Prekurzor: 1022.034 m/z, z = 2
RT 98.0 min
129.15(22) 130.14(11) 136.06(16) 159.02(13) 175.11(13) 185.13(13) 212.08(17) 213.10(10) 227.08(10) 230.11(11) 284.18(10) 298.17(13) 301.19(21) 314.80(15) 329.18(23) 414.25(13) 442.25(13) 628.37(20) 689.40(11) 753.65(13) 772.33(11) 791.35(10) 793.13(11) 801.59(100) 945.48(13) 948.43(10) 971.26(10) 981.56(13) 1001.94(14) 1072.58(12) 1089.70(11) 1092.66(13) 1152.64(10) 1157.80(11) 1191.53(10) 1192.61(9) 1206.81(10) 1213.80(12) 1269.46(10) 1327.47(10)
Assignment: ASAVLPPTCIQLLDSSNWK
Assignment confidence: 60%
Neutral mass: 2042.053 Da
Interpreted peaks:
129.15(22)[y1-H2O] 130.14(11)[?] 136.06(16)[?] 159.02(13)[?] 175.11(13)[?] 185.13(13)[?] 212.08(17)[b3-H2O] 213.10(10)[?] 227.08(10)[?] 230.11(11)[b3] 284.18(10)[?] 298.17(13)[?] 301.19(21)[a4] 314.80(15)[?] 329.18(23)[b4] 414.25(13)[a5] 442.25(13)[b5] 628.37(20)[?] 689.40(11)[?] 753.65(13)[?] 772.33(11)[?] 791.35(10)[?] 793.13(11)[?] 801.59(100)[y14^2] 945.48(13)[y8-NH3] 948.43(10)[?] 971.26(10)[?] 981.56(13)[?] 1001.94(14)[?] 1072.58(12)[y9-H2O] 1089.70(11)[?] 1092.66(13)[?] 1152.64(10)[?] 1157.80(11)[?] 1191.53(10)[?] 1192.61(9)[?] 1206.81(10)[?] 1213.80(12)[?] 1269.46(10)[?] 1327.47(10)[?]

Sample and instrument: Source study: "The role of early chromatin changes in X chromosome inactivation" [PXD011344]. In terms of species, the sample is from Mus musculus. Sample details: strain: TX1072 female embryonic stem cell line or derived clone; material: embryonic stem cell nuclear extract; extract: anti-FLAG immunoprecipitation, on-bead digest. Protease used: trypsin. The instrument in this experiment was Orbitrap Fusion; ions were fragmented by HCD. Expect fragment mass errors of up to 0.5 m/z.